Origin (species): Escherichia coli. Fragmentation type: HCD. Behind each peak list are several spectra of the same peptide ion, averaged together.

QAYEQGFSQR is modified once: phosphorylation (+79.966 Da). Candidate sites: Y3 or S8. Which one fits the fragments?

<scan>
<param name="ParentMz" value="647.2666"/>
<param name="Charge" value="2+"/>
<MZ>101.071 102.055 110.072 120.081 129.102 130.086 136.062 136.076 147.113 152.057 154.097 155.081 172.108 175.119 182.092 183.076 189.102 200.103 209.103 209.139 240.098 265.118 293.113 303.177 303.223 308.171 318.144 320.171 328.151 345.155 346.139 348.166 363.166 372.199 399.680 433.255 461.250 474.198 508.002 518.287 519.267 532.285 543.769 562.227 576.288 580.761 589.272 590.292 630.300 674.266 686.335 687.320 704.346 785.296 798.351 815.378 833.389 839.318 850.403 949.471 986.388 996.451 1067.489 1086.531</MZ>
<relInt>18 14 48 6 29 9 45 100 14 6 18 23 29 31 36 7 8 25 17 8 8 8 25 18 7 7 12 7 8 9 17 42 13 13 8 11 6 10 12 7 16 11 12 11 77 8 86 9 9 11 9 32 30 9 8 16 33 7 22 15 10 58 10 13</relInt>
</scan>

The assignment to S8 agrees with b3 at 363.166 and y5 at 674.266, while the assignment to Y3 does not. The modification resides on S8; written in full, QAYEQGFS(ph)QR.

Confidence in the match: very high, 99%
What each peak is: y1 at 175.12, y2 at 303.18, y5 at 674.27, b2 at 200.10, b3 at 363.17, y3-H3PO4 at 372.20, y4-H3PO4 at 519.27, y5-H3PO4 at 576.29, y6-H3PO4 at 704.35, y6-NH3 at 785.30, y7-H3PO4 at 833.39, y8-H3PO4 at 996.45, y9-H3PO4 at 1067.49, b2-H2O at 182.09, b2-NH3 at 183.08, b3-H2O at 345.16, b3-NH3 at 346.14, b4-H2O at 474.20, a1 at 101.07, a2 at 172.11, int(YE-CO) at 265.12, int(YE) at 293.11, imm. E at 102.06, imm. F at 120.08, imm. Y at 136.08